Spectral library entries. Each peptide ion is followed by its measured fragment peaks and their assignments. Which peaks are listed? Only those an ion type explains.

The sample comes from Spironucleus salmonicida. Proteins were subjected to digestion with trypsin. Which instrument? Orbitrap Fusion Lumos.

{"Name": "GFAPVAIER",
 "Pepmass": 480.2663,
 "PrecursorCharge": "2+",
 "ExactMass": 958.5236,
 "mass_to_charge": [120.081, 169.133, 175.118, 177.102, 197.128, 205.097, 268.165, 276.134, 342.705, 488.282, 587.351, 684.402, 755.439],
 "rel": [25, 22, 7, 49, 14, 40, 4, 6, 46, 67, 33, 100, 23],
 "annotation": ["imm. F", "internal-PV-28", "y1", "a2", "internal-PV", "b2", "internal-APV", "b3", "y6^2", "y4", "y5", "y6", "y7"]}
Assignment confidence: 90%

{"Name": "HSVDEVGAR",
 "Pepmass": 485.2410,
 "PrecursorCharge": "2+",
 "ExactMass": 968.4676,
 "mass_to_charge": [175.118, 225.098, 402.244, 431.179, 476.234, 531.288, 646.313, 745.380, 832.414],
 "rel": [8, 32, 11, 7, 26, 25, 22, 32, 100],
 "annotation": ["y1", "b2", "y4", "internal-SVDE", "precursor-18^2", "y5", "y6", "y7", "y8"]}
Assignment confidence: 99%

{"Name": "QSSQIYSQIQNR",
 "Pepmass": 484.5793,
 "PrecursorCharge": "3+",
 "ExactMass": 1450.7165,
 "mass_to_charge": [136.075, 175.118, 198.087, 216.097, 242.149, 289.161, 303.128, 329.180, 400.192, 413.177, 414.159, 417.219, 431.186, 516.277, 526.259, 527.243, 530.302, 544.270, 641.335, 658.358, 728.367, 745.393, 908.454],
 "rel": [100, 12, 6, 36, 10, 22, 9, 6, 8, 35, 21, 97, 36, 10, 29, 20, 93, 28, 25, 37, 13, 98, 25],
 "annotation": ["imm. Y", "y1", "b2-18", "b2", "internal-QI", "y2", "b3", "internal-SQI", "y3-17", "b4-18", "b4-17", "y3", "b4", "a5", "b5-18", "b5-17", "y4", "b5", "y5-17", "y5", "y6-17", "y6", "y7"]}
Assignment confidence: 99%

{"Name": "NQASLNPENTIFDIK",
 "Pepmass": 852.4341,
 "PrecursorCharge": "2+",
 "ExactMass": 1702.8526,
 "mass_to_charge": [147.112, 187.143, 215.138, 226.081, 243.107, 260.195, 261.158, 297.118, 314.144, 341.143, 375.222, 376.185, 383.165, 401.176, 442.190, 496.248, 514.259, 522.290, 538.783, 555.273, 628.300, 635.371, 736.418, 850.463, 979.503, 1076.557, 1173.578, 1190.597, 1303.687, 1390.705, 1461.743],
 "rel": [3, 9, 13, 20, 49, 11, 3, 9, 36, 5, 3, 3, 19, 12, 8, 11, 3, 22, 3, 3, 4, 4, 8, 8, 9, 100, 4, 35, 14, 22, 17],
 "annotation": ["y1", "internal-TI-28", "internal-TI", "b2-17", "b2", "y2", "internal-IF", "b3-17", "b3", "internal-NPE", "y3", "internal-IFD", "b4-18", "b4", "internal-PENT", "b5-18", "b5", "y4", "y9^2", "internal-PENTI", "b6", "y5", "y6", "y7", "y8", "y9", "y10-17", "y10", "y11", "y12", "y13"]}
Assignment confidence: 99%